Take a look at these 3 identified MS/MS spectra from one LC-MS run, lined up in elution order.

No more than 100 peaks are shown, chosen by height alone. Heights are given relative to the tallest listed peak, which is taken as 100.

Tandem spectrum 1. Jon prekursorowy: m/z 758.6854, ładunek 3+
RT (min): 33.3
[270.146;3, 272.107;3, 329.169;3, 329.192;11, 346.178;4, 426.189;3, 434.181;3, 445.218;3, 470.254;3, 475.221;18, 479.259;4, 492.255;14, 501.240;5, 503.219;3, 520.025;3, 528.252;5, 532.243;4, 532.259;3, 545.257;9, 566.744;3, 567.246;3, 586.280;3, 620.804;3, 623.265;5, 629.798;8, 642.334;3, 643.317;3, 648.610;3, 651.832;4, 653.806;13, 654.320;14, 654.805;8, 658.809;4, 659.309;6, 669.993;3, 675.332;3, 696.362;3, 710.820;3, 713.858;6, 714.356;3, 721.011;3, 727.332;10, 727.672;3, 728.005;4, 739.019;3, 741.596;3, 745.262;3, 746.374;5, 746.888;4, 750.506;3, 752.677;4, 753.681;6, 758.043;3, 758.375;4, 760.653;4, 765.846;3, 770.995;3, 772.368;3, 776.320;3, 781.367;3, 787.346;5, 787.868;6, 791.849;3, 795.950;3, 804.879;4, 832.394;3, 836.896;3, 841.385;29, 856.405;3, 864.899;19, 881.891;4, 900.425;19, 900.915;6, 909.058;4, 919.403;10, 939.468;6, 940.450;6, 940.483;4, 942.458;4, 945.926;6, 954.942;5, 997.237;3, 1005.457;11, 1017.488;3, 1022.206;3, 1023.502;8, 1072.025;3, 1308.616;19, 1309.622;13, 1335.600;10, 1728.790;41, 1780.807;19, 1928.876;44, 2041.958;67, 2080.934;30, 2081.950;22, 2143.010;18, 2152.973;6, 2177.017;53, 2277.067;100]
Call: MTLEAGEREPGYVDAYYGPR
Estimated probability: 99%
Formula: C100H148N26O33S | Calculated mass: 2273.0423 Da | Precursor error: -3.5 ppm | Intensity explained: 34% | Cleavages seen: 10 of 19 | Observed mass: 2273.034 Da
Peak labels:
ion	m/z
y3+	329.192
y4+	492.255
y7+	841.385
y8+	940.450
y15+	1728.790
y15++	864.899
y16++	900.425
y17+	1928.876
y18+	2041.958
y19+	2143.010
b3+	346.178
b4+	475.221
b11++	586.280
b5-H2O+	528.252
b12-H2O++	658.809
b14-H2O++	765.846
precursor-H2O+++	752.677
int PGYVD	532.243

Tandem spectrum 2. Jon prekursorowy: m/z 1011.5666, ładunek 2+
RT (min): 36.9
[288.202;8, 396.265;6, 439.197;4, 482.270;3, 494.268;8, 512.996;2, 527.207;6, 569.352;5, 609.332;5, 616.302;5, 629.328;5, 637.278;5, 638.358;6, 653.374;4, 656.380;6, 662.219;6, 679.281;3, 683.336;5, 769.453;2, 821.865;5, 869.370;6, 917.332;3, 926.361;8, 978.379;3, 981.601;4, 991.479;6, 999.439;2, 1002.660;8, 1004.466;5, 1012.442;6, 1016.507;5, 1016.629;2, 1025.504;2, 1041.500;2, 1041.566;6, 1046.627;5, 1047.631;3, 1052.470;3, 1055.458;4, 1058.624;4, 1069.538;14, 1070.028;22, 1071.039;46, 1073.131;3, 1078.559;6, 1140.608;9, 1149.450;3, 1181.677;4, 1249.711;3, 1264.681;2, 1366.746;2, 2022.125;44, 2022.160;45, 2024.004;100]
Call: AGSVNKVILVGNLGADPEIR
Estimated probability: 90%
Formula: C88H152N26O28 | Calculated mass: 2021.1269 Da | Precursor error: -4.1 ppm | Intensity explained: 19% | Cleavages seen: 6 of 19 | Observed mass: 2021.119 Da
Peak labels:
ion	m/z
y2+	288.202
y5+	629.328
y11+	1140.608
y13+	1366.746
b7+	656.380
b8+	769.453
b10+	981.601
y6-NH3+	683.336
b7-H2O+	638.358
b14-NH3++	653.374
precursor+	2022.125

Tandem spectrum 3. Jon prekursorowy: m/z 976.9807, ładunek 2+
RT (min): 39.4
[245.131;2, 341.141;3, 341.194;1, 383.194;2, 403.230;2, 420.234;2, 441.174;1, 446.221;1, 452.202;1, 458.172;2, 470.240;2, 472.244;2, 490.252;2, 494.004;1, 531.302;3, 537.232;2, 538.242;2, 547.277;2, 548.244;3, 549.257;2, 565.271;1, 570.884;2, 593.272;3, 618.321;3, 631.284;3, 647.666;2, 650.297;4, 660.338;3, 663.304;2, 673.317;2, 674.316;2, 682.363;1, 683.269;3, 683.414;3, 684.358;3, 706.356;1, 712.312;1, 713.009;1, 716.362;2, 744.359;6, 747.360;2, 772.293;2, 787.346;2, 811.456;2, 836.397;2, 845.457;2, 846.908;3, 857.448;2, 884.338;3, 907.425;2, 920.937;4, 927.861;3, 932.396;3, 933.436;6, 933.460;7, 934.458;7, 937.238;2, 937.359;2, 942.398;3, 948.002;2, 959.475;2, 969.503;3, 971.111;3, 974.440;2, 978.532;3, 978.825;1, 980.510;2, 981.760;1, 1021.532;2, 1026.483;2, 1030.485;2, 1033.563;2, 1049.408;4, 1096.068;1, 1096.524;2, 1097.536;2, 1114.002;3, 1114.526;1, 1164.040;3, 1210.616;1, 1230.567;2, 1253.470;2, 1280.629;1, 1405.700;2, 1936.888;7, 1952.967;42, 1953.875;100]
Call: IMIEADALYPGYGFAGHK
Estimated probability: 90%
Formula: C91H133N21O25S | Calculated mass: 1951.9502 Da | Precursor error: -1.7 ppm | Intensity explained: 22% | Cleavages seen: 7 of 17 | Observed mass: 1951.947 Da
Peak labels:
ion	m/z
y3+	341.194
y8+	836.397
y9+	933.460
y10+	1096.524
y12+	1280.629
b2+	245.131
b6+	673.317
b7+	744.359
b8+	857.448
a7+	716.362
precursor+	1952.967
y9+ iso1	934.458
y10+ iso1	1097.536

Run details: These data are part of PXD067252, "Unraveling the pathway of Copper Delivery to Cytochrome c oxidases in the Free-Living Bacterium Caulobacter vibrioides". The sample was obtained from Caulobacter vibrioides NA1000. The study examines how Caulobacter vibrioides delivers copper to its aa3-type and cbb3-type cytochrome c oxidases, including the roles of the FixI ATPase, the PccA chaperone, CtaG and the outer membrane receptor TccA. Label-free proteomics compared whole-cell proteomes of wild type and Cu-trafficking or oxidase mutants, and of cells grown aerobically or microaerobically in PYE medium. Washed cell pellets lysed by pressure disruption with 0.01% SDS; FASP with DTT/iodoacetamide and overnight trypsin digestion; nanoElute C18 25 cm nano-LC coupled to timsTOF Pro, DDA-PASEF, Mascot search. Recorded for this sample: strain: NA1000; material: whole cells. Proteins were subjected to digestion with trypsin. Mass spectrometer used: timsTOF Pro.